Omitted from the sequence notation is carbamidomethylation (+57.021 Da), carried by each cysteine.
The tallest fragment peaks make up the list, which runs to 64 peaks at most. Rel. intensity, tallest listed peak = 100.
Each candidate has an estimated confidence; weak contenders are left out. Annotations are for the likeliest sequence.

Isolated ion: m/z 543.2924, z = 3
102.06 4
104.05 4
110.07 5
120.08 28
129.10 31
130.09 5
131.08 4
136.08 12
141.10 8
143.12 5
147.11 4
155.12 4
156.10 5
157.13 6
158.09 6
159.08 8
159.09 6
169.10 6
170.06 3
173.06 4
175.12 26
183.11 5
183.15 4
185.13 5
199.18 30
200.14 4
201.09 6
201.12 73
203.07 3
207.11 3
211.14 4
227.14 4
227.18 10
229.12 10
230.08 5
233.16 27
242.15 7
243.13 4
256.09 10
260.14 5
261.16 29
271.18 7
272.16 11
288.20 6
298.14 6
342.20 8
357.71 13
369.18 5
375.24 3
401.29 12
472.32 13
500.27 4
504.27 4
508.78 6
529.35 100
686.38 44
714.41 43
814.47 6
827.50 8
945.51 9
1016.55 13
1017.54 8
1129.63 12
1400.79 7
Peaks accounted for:
- y1 +R, 175.12
- y2 +L, 288.20
- y3 +L, 401.29
- y4 +A, 472.32
- y5 +G, 529.35
- b2 +LL, 227.18
- b3 +D, 342.20
- b5 +SA, 500.27
- y1-NH3, 158.09
- y2-NH3, 271.18
- a2, 199.18
- int IGA, 242.15
- imm. E, 102.06
Possible sequences:
1) LLDSAEAGDNIGALLR: 0.99
Modified residues: none
Chemical formula: C69H118N20O25
Theoretical neutral mass: 1626.8577 Da
Mass error: -1.4 ppm
Bonds covered: 8 of 15
Neutral mass: 1626.855 Da

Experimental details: The protein sample was treated with trypsin for digestion. Acquisition instrument: Q Exactive. Where isotope peaks gave a fragment's charge, it was converted to its singly charged m/z.